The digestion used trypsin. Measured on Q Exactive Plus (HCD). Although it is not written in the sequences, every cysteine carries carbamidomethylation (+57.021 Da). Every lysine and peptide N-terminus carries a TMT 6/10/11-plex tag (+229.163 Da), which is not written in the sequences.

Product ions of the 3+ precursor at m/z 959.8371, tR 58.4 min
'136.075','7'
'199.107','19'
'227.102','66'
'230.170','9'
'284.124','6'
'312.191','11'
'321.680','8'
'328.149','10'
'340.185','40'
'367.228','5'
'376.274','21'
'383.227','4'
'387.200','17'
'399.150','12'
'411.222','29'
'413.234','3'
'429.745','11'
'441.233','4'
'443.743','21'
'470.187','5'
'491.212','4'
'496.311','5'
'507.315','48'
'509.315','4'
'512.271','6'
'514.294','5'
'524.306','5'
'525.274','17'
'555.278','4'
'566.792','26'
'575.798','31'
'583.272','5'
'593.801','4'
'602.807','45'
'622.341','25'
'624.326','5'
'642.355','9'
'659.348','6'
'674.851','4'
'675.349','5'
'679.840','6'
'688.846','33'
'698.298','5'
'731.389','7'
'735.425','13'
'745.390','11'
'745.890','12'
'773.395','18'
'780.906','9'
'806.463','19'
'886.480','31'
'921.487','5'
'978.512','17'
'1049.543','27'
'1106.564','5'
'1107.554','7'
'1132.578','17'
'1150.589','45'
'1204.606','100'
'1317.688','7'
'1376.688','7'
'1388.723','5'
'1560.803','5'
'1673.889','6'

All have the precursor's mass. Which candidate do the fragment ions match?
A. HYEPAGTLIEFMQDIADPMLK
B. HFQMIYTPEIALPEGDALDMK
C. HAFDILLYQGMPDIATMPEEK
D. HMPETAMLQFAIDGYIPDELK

Choose B, HFQMIYTPEIALPEGDALDMK. Matched b and y ions stand at 2 for A, 32 for B, 3 for C and 2 for D.

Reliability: confident, 99%
Labelled peaks: imm Y (136.075), internal TP (199.107), internal PE (227.102), whole tag (230.170), internal PEG (284.124), b3 2+ (321.680), internal TPE (328.149), internal PEI (340.185), b1 (367.228), y1 (376.274), b4 2+ (387.200), internal PEGD (399.150), internal PEIA (411.222), internal TPEI (441.233), b5 2+ (443.743), internal PEGDA (470.187), internal YTPE (491.212), y2 (507.315), b2 (514.294), internal PEIAL (524.306), b6 2+ (525.274), b7-H2O 2+ (566.792), b7 2+ (575.798), internal PEGDAL (583.272), y9-H2O 2+ (593.801), y9 2+ (602.807), y3 (622.341), b8 2+ (624.326), b3 (642.355), y10 2+ (659.348), b9-H2O 2+ (679.840), b9 2+ (688.846), y4 (735.425), b10 2+ (745.390), b10 2+ isotope (745.890), b4 (773.395), b11 2+ (780.906), y5 (806.463), b5 (886.480), y6 (921.487), y7 (978.512), b6 (1049.543), y8 (1107.554), b7-H2O (1132.578), b7 (1150.589), y9 (1204.606), y10 (1317.688), b9 (1376.688), y11 (1388.723), b11 (1560.803), b12 (1673.889)